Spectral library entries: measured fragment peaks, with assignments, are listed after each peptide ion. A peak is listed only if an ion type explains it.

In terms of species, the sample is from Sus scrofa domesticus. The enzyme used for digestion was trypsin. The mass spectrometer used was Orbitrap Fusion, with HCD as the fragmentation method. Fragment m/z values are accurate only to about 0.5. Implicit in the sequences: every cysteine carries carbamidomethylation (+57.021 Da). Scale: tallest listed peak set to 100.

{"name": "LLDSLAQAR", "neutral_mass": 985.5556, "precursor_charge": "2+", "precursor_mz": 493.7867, "Mz": [760.4, 199.1, 645.4, 445.3, 761.4, 873.5, 175.1, 227.2, 157.1, 646.3, 558.3, 401.2, 229.1, 742.4, 342.2, 874.5, 374.3, 357.2, 246.1, 628.4, 446.2, 559.3], "relInt": [100, 69, 41, 27, 25, 21, 18, 16, 16, 10, 10, 9, 8, 8, 6, 5, 5, 5, 4, 4, 3, 3], "annotation": ["y7", "a2", "y6", "y4", "y7 13C", "y8", "y1", "b2", "y1-18", "y6 13C", "y5", "a4", "y2-17", "y7-18", "b3", "y8 13C", "y3", "y3-17", "y2", "y6-17", "y4 13C", "y5 13C"]}
How sure: very strong

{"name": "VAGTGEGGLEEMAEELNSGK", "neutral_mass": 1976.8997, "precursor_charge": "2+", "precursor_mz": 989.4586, "Mz": [647.5, 518.5, 405.3, 847.7, 978.7, 1107.8, 1236.8, 1464.0, 204.2, 291.3, 776.6, 171.2, 1237.8, 979.7, 497.4, 1465.0, 228.2, 1108.8, 554.4, 143.1, 1407.0, 848.6, 629.4, 388.4, 487.3, 611.5, 777.6, 1349.9, 648.5, 724.6, 572.4, 186.2, 329.3, 368.3, 515.4, 1408.0, 358.4, 311.3, 147.1, 904.7], "relInt": [100, 96, 93, 90, 84, 83, 80, 69, 61, 61, 57, 56, 55, 51, 50, 44, 40, 38, 37, 36, 35, 33, 30, 27, 27, 27, 26, 23, 23, 23, 22, 21, 21, 21, 20, 20, 20, 17, 17, 17], "annotation": ["y6", "y5", "y4", "y8", "y9", "y10", "y11", "y14", "y2", "y3", "y7", "b2", "y11 13C", "y9 13C", "b6-18", "y14 13C", "b3", "y10 13C", "b7-18 or y10^2", "a2", "y13", "y8 13C", "b8", "y4-17", "a6", "b8-18", "y7 13C", "y12", "y6 13C", "b9-18", "b7", "y2-18", "b4", "b5-18", "b6", "y13 13C", "a5", "b4-18", "y1", "y18^2"]}
How sure: very strong

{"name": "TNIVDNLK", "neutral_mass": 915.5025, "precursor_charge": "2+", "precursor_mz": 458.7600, "Mz": [216.1, 129.0, 588.3, 489.3, 329.1, 147.0, 701.5, 260.2, 589.3, 374.2, 199.0, 472.2, 188.2, 311.2, 198.1, 702.5, 357.2, 798.4], "relInt": [100, 66, 65, 57, 49, 32, 32, 27, 26, 25, 23, 18, 13, 13, 12, 11, 10, 9], "annotation": ["b2", "y1-18", "y5", "y4", "b3", "y1", "y6", "y2", "y5 13C", "y3", "b2-17", "y4-17", "a2", "b3-18", "b2-18", "y6 13C", "y3-17", "y7-17"]}
How sure: very strong

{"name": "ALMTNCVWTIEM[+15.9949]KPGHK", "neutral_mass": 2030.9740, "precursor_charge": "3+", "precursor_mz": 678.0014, "Mz": [157.1, 185.0, 438.3, 799.4, 1242.7, 129.1, 842.4, 147.0, 859.0, 955.5, 1243.6, 1056.5, 622.0, 566.4, 159.1, 1057.5, 956.5, 420.2], "relInt": [100, 61, 45, 33, 23, 20, 20, 19, 18, 18, 18, 17, 13, 13, 12, 12, 11, 10], "annotation": ["a2", "b2", "y4", "y13-18^2", "y10", "y1-18", "y7", "y1", "y14^2", "y8", "y10 13C", "y9", "y10^2", "y5", "imm(W)", "y9 13C", "y8 13C", "y4-18"]}
How sure: very strong